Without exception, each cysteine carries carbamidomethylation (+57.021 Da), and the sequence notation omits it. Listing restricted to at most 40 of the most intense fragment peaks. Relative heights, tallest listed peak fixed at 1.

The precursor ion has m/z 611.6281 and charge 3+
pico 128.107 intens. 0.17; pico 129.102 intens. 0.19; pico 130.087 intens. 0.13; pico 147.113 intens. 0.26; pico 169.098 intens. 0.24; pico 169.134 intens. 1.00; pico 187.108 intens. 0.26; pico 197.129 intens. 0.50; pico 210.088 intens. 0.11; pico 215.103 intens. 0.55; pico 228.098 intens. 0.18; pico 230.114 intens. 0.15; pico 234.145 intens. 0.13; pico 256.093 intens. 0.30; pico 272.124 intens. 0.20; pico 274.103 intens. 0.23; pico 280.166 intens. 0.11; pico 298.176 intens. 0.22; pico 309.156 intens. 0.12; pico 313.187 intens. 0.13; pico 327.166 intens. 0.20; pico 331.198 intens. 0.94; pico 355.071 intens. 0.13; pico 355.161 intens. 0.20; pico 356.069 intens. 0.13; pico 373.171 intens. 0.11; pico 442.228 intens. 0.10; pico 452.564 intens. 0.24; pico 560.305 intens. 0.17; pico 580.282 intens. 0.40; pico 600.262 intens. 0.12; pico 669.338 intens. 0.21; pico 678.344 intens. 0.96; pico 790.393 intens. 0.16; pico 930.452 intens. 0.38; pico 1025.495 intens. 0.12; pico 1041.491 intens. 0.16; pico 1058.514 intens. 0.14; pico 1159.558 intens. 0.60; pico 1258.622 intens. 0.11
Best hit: unidentified
Precursor neutral mass: 1831.862 Da

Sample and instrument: The digest was prepared with trypsin. Measured on Q Exactive HF (HCD).